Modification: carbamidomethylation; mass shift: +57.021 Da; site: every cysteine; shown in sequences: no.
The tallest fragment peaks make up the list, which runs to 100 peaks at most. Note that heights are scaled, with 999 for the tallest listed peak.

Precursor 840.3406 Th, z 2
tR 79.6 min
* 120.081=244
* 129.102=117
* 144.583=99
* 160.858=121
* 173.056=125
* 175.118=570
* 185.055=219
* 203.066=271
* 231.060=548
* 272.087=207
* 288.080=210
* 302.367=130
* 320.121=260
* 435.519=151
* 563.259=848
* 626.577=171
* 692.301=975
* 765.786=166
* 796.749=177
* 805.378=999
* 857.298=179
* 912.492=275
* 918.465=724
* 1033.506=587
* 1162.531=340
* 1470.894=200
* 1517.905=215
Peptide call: DDGDDEDLLECLDR - confident, 99%
Modified residues: only the fixed ones; Elemental formula: C65H102N18O32S; Theoretical neutral mass: 1678.6628 Da; Mass error: +2.3 ppm; Backbone bonds with an ion: 9 of 13; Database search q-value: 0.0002
Fragment ions:
| m/z | ion |
|---|---|
| 173.06 | int DG |
| 175.12 | y1 |
| 203.07 | a2 |
| 231.06 | b2 |
| 288.08 | b3 |
| 563.26 | y4 |
| 692.30 | y5 |
| 805.38 | y6 |
| 918.47 | y7 |
| 1033.51 | y8 |
| 1162.53 | y9 |

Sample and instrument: The sample material stems from Saccharomyces cerevisiae. Yeast tryptic digest (200 ng) spiked with six protein digests; reduced, iodoacetamide-alkylated, trypsin digested; 110 min C18 nanoLC gradient on Easy-nLC 1000; Q Exactive DDA top-10 HCD, profile mode. Sample details: strain: S288c (ATCC 204508); material: tryptic digest of whole cells with spiked-in protein digests; spike-in mixture: sample 1. Enzyme: trypsin. Setup: Q Exactive, HCD.